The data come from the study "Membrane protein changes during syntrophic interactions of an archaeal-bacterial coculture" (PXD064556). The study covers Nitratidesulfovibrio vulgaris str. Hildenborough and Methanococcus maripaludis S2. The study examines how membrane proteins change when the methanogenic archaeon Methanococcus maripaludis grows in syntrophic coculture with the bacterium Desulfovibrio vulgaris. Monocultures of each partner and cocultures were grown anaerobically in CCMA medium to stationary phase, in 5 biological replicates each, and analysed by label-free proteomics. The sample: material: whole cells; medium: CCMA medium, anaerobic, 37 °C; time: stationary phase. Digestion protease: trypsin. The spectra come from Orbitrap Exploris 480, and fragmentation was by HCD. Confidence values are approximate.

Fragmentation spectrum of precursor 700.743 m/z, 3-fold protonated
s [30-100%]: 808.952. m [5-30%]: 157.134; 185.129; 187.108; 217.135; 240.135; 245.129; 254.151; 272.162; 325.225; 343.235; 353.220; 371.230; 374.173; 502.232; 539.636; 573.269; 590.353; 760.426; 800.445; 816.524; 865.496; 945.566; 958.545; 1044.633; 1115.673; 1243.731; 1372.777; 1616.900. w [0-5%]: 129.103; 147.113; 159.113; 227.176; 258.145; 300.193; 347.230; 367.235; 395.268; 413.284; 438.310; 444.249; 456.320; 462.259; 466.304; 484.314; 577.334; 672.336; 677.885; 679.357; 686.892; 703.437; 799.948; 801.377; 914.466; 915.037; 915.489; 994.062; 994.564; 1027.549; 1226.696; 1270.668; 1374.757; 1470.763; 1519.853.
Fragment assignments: {"129.10": "y1-H2O", "147.11": "y1", "157.13": "a2", "159.11": "SV-CO internal", "185.13": "b2", "187.11": "SV internal", "217.14": "PF-CO internal", "227.18": "LL internal", "240.14": "ASV-H2O internal", "245.13": "PF internal", "254.15": "b3-H2O", "258.15": "ASV internal", "272.16": "b3", "300.19": "SVI internal", "343.24": "a4", "347.23": "y3", "353.22": "b4-H2O", "371.23": "b4", "374.17": "PFE internal", "444.25": "y4-H2O", "456.32": "a5", "462.26": "y4", "466.30": "b5-H2O", "484.31": "b5", "502.23": "PFEQ internal", "573.27": "PFEQA internal", "590.35": "y5", "672.34": "PFEQAV internal", "677.89": "y12-H2O^2", "686.89": "y12^2", "703.44": "y6", "760.43": "y13^2", "799.95": "y14-H2O^2", "800.45": "y14-NH3^2", "808.95": "y14^2", "816.52": "y7", "865.50": "y15^2", "915.04": "y16^2", "945.57": "y8", "958.55": "y17^2", "994.06": "y18^2", "994.56": "y18^2 13C", "1044.63": "y9", "1115.67": "y10", "1226.70": "y11-NH3", "1243.73": "y11", "1372.78": "y12", "1519.85": "y13", "1616.90": "y14"}
Best candidate: LASVIPFEQAVELLKDSIK
Est. probability: 0.99
Elemental formula: C97H162N22O29
Calculated monoisotopic mass: 2099.1878 Da
Bond coverage: 17 of 18
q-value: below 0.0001
Organism: Nitratidesulfovibrio vulgaris
Observed mass: 2099.207 Da
Residues whose order the peaks leave open: S17-I18